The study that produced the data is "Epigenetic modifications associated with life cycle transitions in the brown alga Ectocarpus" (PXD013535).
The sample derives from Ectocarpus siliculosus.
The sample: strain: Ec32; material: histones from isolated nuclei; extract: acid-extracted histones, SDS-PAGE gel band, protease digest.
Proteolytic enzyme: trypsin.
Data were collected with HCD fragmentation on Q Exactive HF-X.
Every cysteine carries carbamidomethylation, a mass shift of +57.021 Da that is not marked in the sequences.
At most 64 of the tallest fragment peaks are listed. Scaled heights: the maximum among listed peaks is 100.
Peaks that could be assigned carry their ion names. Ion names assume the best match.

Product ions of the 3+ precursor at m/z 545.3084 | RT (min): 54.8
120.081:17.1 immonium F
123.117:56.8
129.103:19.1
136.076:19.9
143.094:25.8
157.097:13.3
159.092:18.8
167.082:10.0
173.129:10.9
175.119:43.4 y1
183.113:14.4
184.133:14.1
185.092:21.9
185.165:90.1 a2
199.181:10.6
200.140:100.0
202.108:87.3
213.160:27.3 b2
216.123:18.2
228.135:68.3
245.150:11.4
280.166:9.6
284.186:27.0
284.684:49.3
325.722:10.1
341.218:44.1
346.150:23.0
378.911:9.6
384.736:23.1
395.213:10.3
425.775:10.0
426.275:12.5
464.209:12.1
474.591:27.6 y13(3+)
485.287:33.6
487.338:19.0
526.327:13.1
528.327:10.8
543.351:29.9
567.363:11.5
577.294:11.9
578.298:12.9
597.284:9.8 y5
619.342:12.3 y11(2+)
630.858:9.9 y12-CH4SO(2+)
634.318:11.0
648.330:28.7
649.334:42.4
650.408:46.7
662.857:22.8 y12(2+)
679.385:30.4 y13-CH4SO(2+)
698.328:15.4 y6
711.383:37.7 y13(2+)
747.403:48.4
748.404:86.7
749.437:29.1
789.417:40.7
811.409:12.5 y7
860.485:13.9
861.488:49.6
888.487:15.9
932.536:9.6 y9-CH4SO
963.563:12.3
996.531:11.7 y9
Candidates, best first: {"VIPSLQGKLTGM[Oxidation]AFR": "high, 99%"}
Mods: oxidation on M12 | Calculated monoisotopic mass: 1632.9021 Da | Intensity explained: 22% | Backbone bonds with an ion: 8 of 14 | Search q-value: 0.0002 | Protein match: Glyceraldehyde-3-phosphate dehydrogenase (GAP, D7FSU9) | Residues: 262-276 | Residues the ladder does not order: V1-I2, L5-Q6, G7-K8, G11-F14
Probable second peptide in the scan: NLIVAISSDR [z=2] - b2 = 228.135; b3 = 341.218; y4 = 464.209; y5 = 577.294; y6 = 648.330; y7 = 747.403; y8 = 860.485